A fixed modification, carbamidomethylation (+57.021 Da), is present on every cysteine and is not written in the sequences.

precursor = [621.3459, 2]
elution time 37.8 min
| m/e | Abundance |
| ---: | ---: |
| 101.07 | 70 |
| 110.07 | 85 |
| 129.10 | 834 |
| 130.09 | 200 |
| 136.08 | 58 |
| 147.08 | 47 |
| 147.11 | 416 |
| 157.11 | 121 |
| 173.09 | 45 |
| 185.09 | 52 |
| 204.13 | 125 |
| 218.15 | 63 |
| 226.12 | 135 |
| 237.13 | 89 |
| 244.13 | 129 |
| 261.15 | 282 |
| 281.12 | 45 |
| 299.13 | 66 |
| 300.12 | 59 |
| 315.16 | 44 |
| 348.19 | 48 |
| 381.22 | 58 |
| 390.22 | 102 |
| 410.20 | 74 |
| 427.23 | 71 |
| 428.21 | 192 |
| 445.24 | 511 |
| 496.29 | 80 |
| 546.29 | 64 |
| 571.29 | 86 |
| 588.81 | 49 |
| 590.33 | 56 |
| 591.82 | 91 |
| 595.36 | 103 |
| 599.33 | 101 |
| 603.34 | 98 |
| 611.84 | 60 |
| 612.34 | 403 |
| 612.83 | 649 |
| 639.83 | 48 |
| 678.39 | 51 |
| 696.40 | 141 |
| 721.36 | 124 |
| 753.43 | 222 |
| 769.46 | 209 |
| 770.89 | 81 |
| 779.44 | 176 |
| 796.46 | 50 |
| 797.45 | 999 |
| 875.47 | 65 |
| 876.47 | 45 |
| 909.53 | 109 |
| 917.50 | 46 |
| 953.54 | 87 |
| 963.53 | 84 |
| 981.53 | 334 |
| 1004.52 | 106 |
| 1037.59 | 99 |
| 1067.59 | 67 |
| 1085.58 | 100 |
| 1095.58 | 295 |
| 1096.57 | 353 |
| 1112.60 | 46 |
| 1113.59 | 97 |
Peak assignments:
129.10: y1-H2O
130.09: y1-NH3
147.11: y1
185.09: internal-PS
237.13: b2-NH3
244.13: y2-NH3
261.15: y2
281.12: internal-PSN-H2O
299.13: internal-PSN
315.16: y6-H2O++
348.19: y3
390.22: b7-H2O++
427.23: y4-H2O
428.21: y4-NH3
445.24: y4
496.29: b4
546.29: y5
595.36: b5
612.34: precursor-H2O++
612.83: precursor-NH3++
678.39: b6-H2O
696.40: b6
769.46: a7
779.44: b7-H2O
797.45: b7
953.54: a9
963.53: b9-H2O
981.53: b9
1067.59: a10
1085.58: y10
1095.58: b10
Peptide: RPLEVTTPSNK (near certain)
Theoretical neutral mass: 1240.6776 Da
Matched intensity: 70%
Backbone bonds with an ion: 8 of 10
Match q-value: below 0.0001
Stretches of unproven order: P2-E4

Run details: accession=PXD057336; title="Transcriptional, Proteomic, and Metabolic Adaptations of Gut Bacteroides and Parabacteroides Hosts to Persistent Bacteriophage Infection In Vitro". Proteins were proteolysed with trypsin. Recorded with HCD fragmentation (instrument: Orbitrap Exploris 480).